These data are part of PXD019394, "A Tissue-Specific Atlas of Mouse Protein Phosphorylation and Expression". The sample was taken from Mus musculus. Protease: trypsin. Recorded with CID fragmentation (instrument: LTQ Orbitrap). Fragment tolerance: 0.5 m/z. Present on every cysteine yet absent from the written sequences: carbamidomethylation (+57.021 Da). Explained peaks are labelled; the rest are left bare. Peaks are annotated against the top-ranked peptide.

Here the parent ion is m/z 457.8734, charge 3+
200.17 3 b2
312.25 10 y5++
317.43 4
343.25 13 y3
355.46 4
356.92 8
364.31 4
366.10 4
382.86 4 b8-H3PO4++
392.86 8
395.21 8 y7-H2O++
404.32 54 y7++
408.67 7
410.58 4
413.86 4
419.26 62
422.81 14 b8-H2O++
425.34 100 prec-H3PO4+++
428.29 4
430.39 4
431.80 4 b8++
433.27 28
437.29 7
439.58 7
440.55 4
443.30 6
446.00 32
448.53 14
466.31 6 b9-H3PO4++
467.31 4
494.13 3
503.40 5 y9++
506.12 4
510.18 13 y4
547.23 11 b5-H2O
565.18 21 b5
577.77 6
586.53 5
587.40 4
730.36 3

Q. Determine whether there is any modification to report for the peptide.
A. Yes, record phosphorylation on S3 and phosphorylation on S9.

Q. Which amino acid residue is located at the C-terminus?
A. Arginine, written R.

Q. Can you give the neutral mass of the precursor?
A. Multiplying (m/z − 1.00728) by 3 gives a neutral mass of 1370.598 Da.

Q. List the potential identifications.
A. {"AKS[Phospho]PTPSLS[Phospho]PAR": "90%", "AKSPT[Phospho]PSLS[Phospho]PAR": "5%"}

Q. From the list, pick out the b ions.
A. b2, b5 and b8.